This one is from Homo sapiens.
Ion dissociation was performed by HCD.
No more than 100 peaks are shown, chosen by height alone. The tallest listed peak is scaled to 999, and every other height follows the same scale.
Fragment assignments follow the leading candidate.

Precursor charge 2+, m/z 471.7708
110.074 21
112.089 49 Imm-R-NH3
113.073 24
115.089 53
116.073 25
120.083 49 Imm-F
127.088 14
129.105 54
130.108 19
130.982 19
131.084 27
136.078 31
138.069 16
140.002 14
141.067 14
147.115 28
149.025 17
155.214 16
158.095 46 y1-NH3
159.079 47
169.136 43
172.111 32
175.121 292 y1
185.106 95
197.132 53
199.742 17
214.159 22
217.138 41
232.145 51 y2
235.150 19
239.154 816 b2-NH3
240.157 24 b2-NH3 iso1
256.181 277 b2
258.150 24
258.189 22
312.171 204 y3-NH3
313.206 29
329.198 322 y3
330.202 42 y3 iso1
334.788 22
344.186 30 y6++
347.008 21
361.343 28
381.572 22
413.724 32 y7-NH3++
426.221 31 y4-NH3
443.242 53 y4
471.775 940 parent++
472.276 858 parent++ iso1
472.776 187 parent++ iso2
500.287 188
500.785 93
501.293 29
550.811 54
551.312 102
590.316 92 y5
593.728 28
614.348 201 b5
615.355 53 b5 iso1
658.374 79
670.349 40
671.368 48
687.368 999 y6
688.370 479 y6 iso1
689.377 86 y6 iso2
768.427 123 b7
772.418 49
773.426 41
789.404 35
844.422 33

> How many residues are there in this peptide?
Residue count: 8.

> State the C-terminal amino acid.
Arginine (R)

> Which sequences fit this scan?
VRPFNPGR
Reliability: confident, 99%

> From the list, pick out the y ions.
y1, y2, y3, y4, y5 and y6.

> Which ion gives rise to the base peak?
Ion y6 is the peak at m/z 687.368: the last 6 residues (PFNPGR), charge 1+.

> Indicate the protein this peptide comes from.
Zinc finger MYM-type protein 5 (ZMYM5, Q9UJ78), residues 169 to 176.